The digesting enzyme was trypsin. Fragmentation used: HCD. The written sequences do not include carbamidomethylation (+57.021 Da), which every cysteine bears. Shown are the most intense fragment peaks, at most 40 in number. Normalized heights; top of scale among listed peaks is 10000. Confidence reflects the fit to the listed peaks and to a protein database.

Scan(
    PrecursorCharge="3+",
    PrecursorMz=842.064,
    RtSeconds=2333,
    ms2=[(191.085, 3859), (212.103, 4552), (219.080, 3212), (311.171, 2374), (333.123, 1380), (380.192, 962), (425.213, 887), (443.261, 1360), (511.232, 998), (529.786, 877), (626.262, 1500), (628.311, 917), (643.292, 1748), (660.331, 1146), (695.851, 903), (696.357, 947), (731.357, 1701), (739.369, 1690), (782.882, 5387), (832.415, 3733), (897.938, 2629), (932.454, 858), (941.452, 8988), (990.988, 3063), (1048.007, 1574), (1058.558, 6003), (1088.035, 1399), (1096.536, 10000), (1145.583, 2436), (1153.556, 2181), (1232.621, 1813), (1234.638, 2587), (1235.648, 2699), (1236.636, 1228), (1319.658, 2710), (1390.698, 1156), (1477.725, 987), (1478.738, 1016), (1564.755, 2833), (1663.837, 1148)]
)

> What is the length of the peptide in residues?
It has 25 residues.

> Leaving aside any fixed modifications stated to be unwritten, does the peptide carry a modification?
No, none.

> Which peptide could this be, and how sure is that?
{"SMNPNVSMVSSASSSPSSSRTPQAK": "99%"}

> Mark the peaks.
a2 at 191.085; internal NP at 212.103; b2 at 219.080; internal PNV at 311.171; b3 at 333.123; internal NPNV at 425.213; y4 at 443.261; y10(2+) at 529.786; b6-NH3 at 626.262; internal PNVSMV at 628.311; b6 at 643.292; y13(2+) at 660.331; y14(2+) at 695.851; y14(2+) 13C at 696.357; y22(3+) at 731.357; y15(2+) at 739.369; y16(2+) at 782.882; y17(2+) at 832.415; y18(2+) at 897.938; y19-H2O(2+) at 932.454; y19(2+) at 941.452; y20(2+) at 990.988; y21(2+) at 1048.007; y10 at 1058.558; y22(2+) at 1096.536; y11 at 1145.583; y23(2+) at 1153.556; y12 at 1232.621; y13 at 1319.658; y14 at 1390.698; y15 at 1477.725; y15 13C at 1478.738; y16 at 1564.755; y17 at 1663.837